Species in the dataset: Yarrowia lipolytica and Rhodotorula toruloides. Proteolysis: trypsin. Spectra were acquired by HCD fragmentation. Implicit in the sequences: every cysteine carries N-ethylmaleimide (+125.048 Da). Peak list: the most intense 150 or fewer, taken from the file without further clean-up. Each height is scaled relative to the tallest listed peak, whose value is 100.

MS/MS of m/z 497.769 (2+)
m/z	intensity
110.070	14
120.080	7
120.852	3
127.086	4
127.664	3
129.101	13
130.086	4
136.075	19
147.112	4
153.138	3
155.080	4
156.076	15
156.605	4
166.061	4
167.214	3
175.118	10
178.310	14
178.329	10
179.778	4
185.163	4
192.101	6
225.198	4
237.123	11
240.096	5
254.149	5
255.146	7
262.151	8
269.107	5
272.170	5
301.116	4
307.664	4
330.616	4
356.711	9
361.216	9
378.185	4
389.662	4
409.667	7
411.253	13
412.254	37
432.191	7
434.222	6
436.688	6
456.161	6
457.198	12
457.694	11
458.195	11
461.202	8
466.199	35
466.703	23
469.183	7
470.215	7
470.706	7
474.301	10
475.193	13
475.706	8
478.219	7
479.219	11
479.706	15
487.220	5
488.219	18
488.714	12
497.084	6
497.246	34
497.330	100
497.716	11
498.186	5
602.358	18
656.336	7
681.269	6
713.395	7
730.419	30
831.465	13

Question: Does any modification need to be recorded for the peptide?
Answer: No modification to report.

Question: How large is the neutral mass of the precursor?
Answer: The value is 993.523 Da, the product of (m/z − 1.00728) and 2.

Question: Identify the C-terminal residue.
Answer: Arginine, symbol R.

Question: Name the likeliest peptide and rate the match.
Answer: YTQQLVSR
ID confidence: confident, 99%

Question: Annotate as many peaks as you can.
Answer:
m/z 175.118: y1
m/z 262.151: y2
m/z 361.216: y3
m/z 474.301: y4
m/z 602.358: y5
m/z 730.419: y6
m/z 831.465: y7
m/z 713.395: y6-NH3
m/z 356.711: y6-H2O 2+
m/z 237.123: a2
m/z 136.075: Y immonium

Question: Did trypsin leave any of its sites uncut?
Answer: None present.